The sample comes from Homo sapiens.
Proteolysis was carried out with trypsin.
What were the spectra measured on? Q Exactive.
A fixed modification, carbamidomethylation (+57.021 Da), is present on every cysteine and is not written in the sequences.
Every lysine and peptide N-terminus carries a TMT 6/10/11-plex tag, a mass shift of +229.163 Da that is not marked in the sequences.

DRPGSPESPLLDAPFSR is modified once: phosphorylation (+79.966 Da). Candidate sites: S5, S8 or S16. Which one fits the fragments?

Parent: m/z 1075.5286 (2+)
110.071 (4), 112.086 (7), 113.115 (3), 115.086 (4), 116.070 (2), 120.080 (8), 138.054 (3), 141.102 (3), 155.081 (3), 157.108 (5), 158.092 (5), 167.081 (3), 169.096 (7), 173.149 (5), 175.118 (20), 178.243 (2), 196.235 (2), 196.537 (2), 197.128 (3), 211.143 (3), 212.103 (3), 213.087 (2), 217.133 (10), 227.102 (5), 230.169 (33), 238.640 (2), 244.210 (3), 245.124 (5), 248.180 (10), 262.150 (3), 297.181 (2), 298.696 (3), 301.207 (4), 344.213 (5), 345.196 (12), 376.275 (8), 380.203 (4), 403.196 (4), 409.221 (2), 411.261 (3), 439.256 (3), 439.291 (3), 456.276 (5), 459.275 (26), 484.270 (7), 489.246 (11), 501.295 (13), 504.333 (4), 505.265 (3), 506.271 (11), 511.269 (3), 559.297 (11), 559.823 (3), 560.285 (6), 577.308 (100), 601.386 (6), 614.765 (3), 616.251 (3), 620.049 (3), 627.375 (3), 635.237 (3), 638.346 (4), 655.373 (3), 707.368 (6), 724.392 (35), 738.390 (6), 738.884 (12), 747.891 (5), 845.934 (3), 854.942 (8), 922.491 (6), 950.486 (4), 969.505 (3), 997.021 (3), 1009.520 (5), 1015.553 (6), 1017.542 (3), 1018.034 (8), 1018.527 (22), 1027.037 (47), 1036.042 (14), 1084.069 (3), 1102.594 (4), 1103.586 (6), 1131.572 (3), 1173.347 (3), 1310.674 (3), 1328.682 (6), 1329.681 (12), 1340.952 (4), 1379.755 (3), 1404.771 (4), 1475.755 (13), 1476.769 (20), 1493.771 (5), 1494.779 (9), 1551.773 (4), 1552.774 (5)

Result: site S5, DRPGS[Phospho]PESPLLDAPFSR. Compatible with y10 at 1102.594 and y12 at 1328.682: S5. Not compatible: S8. y4 at 506.271, y5 at 577.308 and y9 at 1015.553 can be explained by S5 but not by S16.

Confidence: 99%
Fragment annotation: 577.308 y5, 724.392 b5-98, 230.169 tag ion, 1476.769 b12-98 M+1, 175.118 y1, 1475.755 b12-98, 501.295 b2, 345.196 b1, 489.246 y4-17, 559.297 y5-18, 506.271 y4, 120.080 immonium F, 484.270 b2-17, 112.086 immonium R-17, 738.390 b12-98^2, 560.285 y5-17, 1015.553 y9, 1328.682 y12, 245.124 y2-17, 158.092 y1-17, 157.108 y1-18, 1552.774 y15-98 M+1, 950.486 b7-98, 1551.773 y15-98, 1102.594 y10, 403.196 APFS internal, 638.346 b4-17, 655.373 b4, 1310.674 y12-18, 627.375 a4, 262.150 y2, 411.261 SPLL internal, 439.256 PLLD internal, 409.221 y3